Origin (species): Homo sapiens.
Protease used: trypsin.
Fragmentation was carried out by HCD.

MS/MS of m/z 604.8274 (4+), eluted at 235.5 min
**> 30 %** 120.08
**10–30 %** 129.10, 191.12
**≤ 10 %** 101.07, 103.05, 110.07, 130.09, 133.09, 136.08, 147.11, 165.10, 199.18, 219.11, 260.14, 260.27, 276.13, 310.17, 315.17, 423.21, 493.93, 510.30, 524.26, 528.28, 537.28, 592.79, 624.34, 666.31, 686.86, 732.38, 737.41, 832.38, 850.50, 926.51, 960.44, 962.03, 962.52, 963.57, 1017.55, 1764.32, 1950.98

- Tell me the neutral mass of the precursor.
  Neutral mass = 4 × (m/z − 1.00728) = 2415.280 Da.

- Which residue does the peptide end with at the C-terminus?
  Lysine, written K.

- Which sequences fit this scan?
  FAFQAEVNRMMKLIINSLYK (high, 99%)

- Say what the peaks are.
  101.07	immonium Q
120.08	immonium F
129.10	y1-H2O
130.09	y1-NH3
136.08	immonium Y
147.11	y1
191.12	a2
219.11	b2
260.14	internal-MK
276.13	internal-FQ
310.17	y2
315.17	internal-INS
510.30	y4
624.34	y5
737.41	y6
850.50	y7
926.51	y15 2+
962.03	y16 2+
963.57	y8
1017.55	y17-NH3 2+

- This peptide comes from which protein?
  Endoplasmin (HSP90B1, P14625), residues 76 to 95.

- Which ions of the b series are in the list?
  b2.

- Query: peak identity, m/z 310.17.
  At m/z 310.17: y2, corresponding to the last 2 residues (YK), charge 1+.

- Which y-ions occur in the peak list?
  y1, y2, y4, y5, y6, y7, y8, y15 and y16.